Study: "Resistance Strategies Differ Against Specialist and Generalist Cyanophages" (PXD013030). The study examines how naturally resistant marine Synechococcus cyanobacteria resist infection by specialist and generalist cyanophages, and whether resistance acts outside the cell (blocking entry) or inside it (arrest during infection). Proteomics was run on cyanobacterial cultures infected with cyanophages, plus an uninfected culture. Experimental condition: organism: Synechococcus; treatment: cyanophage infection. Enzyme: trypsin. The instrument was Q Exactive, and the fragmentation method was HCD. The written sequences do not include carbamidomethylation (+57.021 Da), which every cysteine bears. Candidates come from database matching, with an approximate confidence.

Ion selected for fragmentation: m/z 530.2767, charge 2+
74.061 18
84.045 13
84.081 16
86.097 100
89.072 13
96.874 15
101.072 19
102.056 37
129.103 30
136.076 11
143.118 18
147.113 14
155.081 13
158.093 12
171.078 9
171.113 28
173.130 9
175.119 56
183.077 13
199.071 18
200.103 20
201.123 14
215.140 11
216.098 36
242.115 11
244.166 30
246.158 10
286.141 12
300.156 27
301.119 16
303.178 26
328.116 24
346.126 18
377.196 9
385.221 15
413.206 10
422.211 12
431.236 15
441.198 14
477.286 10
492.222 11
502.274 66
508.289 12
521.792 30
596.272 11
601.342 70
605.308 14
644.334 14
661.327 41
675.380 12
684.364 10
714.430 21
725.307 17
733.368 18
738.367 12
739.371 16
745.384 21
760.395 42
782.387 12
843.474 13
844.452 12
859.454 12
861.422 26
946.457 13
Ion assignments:
y1 +R 175.12
y3 +AG 303.18
y4 +Q 431.24
y5 +A 502.27
y6 +V 601.34
y7 +I 714.43
y8 +E 843.47
b3 +ESE 346.13
y1-NH3 158.09
b2-H2O 199.07
b3-H2O 328.12
b4-H2O 441.20
b7-H2O 739.37
a1 102.06
immonium E-H2O 84.05
immonium L/I 86.10
immonium Q 101.07
Candidate: ESEIVAQAGR (confidence 98%)
Modifications: none
Theoretical neutral mass: 1058.5356 Da
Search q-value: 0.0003
Neutral mass: 1058.539 Da